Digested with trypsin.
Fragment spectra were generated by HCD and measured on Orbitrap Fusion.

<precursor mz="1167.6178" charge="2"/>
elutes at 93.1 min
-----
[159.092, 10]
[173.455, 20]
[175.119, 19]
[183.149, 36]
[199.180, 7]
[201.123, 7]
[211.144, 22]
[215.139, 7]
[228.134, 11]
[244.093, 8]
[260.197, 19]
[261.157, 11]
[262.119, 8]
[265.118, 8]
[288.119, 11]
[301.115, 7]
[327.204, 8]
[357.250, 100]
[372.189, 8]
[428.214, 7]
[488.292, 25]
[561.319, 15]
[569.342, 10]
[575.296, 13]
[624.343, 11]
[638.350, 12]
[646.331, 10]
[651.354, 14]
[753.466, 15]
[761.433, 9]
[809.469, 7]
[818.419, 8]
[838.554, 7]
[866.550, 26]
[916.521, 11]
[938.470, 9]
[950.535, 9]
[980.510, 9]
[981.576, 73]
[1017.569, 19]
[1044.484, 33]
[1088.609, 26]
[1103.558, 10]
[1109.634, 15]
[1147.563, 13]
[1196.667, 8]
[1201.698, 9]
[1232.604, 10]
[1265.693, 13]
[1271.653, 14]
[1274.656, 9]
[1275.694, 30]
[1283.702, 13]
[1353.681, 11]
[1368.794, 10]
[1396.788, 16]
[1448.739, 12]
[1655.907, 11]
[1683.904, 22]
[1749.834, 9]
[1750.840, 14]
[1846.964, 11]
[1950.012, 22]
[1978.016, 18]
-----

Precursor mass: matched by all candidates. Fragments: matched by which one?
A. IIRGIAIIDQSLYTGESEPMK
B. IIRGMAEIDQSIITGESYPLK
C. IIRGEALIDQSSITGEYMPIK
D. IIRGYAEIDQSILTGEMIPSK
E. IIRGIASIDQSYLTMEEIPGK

C
Totals of matched b and y ions: 1 for A, 3 for B, 17 for C, 2 for D and 0 for E.

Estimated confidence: 0.99
Marked peaks:
int. PI-28: 183.149
a2: 199.180
int. SI: 201.123
int. PI: 211.144
int. IT: 215.139
int. DQ: 244.093
y2: 260.197
int. TGE: 288.119
y3: 357.250
y4: 488.292
b5: 569.342
y5: 651.354
b7: 753.466
a8: 838.554
b8: 866.550
y8: 938.470
b18-18^2+: 980.510
b9: 981.576
b10: 1109.634
b11: 1196.667
b12-18: 1265.693
b12: 1283.702
y12: 1353.681
a13: 1368.794
b13: 1396.788
a16: 1655.907
b16: 1683.904
b17: 1846.964
a18: 1950.012
b18: 1978.016